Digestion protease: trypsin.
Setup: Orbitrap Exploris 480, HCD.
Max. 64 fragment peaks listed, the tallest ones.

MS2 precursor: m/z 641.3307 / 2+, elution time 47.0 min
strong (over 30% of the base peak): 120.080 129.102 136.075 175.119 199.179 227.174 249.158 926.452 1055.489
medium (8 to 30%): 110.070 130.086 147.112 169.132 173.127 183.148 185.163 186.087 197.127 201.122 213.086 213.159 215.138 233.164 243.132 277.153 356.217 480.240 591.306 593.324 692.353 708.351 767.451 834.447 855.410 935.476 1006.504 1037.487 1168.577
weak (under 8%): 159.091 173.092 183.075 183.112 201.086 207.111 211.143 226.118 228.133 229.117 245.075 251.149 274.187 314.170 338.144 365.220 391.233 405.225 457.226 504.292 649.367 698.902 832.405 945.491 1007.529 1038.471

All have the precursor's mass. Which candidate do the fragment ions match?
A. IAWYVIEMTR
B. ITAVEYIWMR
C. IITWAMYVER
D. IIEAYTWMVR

The answer is IIEAYTWMVR, option D.

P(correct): 0.99
Fragment annotation:
| m/z | ion |
|---|---|
| 175.119 | y1 |
| 274.187 | y2 |
| 405.225 | y3 |
| 591.306 | y4 |
| 692.353 | y5 |
| 855.410 | y6 |
| 926.452 | y7 |
| 1055.489 | y8 |
| 1168.577 | y9 |
| 227.174 | b2 |
| 356.217 | b3 |
| 1037.487 | y8-H2O |
| 1038.471 | y8-NH3 |
| 199.179 | a2 |
| 173.092 | int. EA-CO |
| 183.075 | int. EA-H2O |
| 201.086 | int. EA |
| 215.138 | int. IE-CO |
| 243.132 | int. IE |
| 314.170 | int. IEA |
| 136.075 | immonium Y |
| 159.091 | immonium W |